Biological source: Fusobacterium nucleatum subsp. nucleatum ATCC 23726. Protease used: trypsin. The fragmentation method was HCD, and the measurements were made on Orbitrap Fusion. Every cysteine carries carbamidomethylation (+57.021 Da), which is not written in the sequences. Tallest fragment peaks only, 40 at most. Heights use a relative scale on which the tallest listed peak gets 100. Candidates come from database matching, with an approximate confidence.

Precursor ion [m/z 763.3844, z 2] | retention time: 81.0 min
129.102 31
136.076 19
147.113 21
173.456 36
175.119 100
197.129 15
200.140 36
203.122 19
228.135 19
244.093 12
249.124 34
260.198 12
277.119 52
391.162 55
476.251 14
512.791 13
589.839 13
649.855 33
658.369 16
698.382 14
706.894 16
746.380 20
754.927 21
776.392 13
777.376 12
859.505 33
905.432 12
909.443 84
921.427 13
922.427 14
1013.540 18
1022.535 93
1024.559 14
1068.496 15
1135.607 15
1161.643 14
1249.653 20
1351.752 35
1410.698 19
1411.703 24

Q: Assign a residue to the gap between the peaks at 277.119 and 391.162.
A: The spacing comes out at 114.043. That corresponds to asparagine (N), residue mass 114.043.

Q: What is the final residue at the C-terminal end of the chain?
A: R, that is, arginine.

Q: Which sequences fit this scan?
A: FENIIYNNTLER - 99%

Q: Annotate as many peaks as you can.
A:
Imm-Y 136.076
y(1) 175.119
internal NI-CO 200.140
internal NI 228.135
internal EN 244.093
a(2) 249.124
b(2) 277.119
b(3) 391.162
y(6) 746.380
y(7) 909.443
y(8) 1022.535
y(9) 1135.607
y(10) 1249.653

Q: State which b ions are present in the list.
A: b2 and b3.

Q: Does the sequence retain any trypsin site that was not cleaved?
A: None were missed.